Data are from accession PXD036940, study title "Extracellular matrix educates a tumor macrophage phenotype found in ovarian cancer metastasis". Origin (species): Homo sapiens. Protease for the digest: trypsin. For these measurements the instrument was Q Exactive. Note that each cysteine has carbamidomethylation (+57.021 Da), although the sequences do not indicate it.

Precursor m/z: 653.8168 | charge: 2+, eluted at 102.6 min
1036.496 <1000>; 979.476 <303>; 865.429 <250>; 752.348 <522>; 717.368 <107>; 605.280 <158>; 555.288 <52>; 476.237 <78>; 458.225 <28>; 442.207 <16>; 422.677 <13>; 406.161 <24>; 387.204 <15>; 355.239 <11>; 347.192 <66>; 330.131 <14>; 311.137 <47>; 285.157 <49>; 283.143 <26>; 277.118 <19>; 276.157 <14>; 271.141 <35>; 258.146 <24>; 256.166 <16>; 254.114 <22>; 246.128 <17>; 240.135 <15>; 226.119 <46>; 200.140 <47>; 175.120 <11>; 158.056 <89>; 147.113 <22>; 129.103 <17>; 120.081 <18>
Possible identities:
#1 (carb)-NIGNLFEEAEK [90%]
Elemental formula: C56H87N15O21
Bond coverage: 10 of 10
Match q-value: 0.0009
From protein: Laminin subunit beta-1 (LAMB1, P07942)
Residues: 1245-1255
Neutral mass: 1305.619 Da
Matched peaks: immonium F = 120.081, y1-H2O = 129.103, y1 = 147.113, b1 = 158.056, b2-NH3 = 254.114, y2-H2O = 258.146, b2 = 271.141, y2 = 276.157, int(FE) = 277.118, int(IGN) = 285.157, b3-NH3 = 311.137, int(EEA) = 330.131, y3 = 347.192, int(FEE) = 406.161, b4 = 442.207, y4-H2O = 458.225, y4 = 476.237, b5 = 555.288, y5 = 605.280, y6 = 752.348, y7 = 865.429, y8 = 979.476, y9 = 1036.496